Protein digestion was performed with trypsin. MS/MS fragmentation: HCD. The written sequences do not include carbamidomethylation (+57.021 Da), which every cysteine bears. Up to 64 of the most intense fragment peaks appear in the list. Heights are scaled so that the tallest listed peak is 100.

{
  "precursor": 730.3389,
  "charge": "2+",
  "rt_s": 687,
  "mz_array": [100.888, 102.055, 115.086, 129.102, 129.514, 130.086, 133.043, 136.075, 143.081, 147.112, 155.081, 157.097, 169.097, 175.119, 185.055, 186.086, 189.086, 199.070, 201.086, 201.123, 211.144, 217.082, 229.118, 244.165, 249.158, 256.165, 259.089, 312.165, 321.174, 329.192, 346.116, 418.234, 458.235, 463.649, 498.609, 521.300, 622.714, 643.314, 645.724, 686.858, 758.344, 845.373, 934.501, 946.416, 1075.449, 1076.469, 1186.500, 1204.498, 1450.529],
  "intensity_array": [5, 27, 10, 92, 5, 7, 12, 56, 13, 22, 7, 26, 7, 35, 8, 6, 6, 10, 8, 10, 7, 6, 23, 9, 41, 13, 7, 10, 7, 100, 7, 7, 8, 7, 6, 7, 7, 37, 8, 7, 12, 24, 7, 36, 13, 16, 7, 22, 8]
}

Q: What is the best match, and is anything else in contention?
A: GVVEETSN(deam)NAEPGR, secure, 98%

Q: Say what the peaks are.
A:
102.055: imm(E)
129.102: a2
155.081: int. PG
157.097: b2
175.119: y1
186.086: int. NA
189.086: int. TS
201.086: int. AE
201.123: int. VE-CO
229.118: int. VE
256.165: b3
259.089: int. EE
312.165: y3-NH3
329.192: y3
458.235: y4
643.314: y6
758.344: y7
845.373: y8
946.416: y9
1075.449: y10
1186.500: y11-H2O
1204.498: y11

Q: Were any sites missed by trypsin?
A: Count: 0.